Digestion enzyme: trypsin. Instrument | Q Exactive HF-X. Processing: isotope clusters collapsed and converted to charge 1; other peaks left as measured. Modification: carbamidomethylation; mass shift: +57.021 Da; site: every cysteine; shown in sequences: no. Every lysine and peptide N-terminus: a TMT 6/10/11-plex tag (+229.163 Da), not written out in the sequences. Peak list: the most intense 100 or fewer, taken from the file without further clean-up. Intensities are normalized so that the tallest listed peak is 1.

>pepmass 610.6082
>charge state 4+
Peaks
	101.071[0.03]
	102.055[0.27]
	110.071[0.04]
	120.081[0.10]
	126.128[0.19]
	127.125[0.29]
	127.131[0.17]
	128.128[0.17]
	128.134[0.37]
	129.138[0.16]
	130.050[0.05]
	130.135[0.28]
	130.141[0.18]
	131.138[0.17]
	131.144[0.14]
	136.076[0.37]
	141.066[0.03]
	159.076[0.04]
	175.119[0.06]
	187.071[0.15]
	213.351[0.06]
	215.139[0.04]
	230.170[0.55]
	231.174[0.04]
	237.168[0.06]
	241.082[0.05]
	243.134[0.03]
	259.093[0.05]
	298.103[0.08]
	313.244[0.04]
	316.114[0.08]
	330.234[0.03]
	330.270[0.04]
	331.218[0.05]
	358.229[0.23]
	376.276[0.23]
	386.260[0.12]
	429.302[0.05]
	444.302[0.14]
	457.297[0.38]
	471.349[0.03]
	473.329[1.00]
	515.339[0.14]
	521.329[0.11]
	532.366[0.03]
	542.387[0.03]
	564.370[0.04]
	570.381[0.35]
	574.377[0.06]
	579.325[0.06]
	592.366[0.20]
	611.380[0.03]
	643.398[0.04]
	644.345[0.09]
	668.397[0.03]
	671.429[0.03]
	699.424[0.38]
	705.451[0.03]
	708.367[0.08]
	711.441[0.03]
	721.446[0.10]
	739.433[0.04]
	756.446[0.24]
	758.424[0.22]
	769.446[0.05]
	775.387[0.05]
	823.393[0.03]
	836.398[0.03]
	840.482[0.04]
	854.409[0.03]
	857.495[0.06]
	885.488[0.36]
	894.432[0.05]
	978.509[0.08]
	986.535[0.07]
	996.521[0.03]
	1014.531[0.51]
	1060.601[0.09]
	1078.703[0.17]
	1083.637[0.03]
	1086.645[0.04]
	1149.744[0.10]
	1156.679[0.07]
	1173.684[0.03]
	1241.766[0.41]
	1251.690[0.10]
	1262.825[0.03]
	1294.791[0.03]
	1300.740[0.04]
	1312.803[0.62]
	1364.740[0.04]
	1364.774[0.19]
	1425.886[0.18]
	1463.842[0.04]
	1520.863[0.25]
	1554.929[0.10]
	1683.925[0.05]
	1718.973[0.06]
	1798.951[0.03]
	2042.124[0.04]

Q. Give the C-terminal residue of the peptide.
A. Lysine, symbol K.

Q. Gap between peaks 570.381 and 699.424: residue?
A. Here the gap is 129.043, a match for glutamate (E) with its residue mass of 129.043.

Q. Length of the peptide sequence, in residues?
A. It has 15 residues.

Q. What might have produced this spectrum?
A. QVLEGEEIAYKFTPK
How sure: high, 99%

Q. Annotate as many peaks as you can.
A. imm(Q) = 101.071 | imm(E) = 102.055 | imm(F) = 120.081 | reporter ion = 126.128 | reporter ion = 127.125 | reporter ion = 127.131 | reporter ion = 128.128 | reporter ion = 128.134 | reporter ion = 129.138 | reporter ion = 130.135 | reporter ion = 130.141 | reporter ion = 131.138 | reporter ion = 131.144 | imm(Y) = 136.076 | internal-EG-CO = 159.076 | internal-EG = 187.071 | internal-LE-CO = 215.139 | intact tag = 230.170 | intact tag isotope = 231.174 | y2++ = 237.168 | internal-EE-H2O = 241.082 | internal-LE = 243.134 | internal-EE = 259.093 | internal-EGE-H2O = 298.103 | internal-EGE = 316.114 | a1 = 330.234 | b1 = 358.229 | y1 = 376.276 | a2 = 429.302 | b2 = 457.297 | y2 = 473.329 | internal-YK = 521.329 | a3 = 542.387 | b3 = 570.381 | y3 = 574.377 | internal-AYK = 592.366 | internal-YKF = 668.397 | a4 = 671.429 | b4 = 699.424 | internal-IAYK = 705.451 | y4 = 721.446 | internal-AYKF = 739.433 | b5 = 756.446 | internal-YKFT = 769.446 | a6 = 857.495 | b6 = 885.488 | a7 = 986.535 | b7-H2O = 996.521 | b7 = 1014.531 | y5 = 1078.703 | y6 = 1241.766 | y7-H2O = 1294.791 | y7 = 1312.803 | y8 = 1425.886 | y9 = 1554.929 | b11 = 1718.973

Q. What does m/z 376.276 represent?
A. m/z 376.276 is labelled y1, which refers to the last residue (K), charge 1+.

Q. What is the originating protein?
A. Lamin-B2 (LMNB2, Q03252), residues 506 to 520.

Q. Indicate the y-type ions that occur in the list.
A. y1, y2, y3, y4, y5, y6, y7, y8 and y9.

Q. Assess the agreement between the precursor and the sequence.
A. A theoretical m/z of 610.6080 puts the error at +0.3 ppm.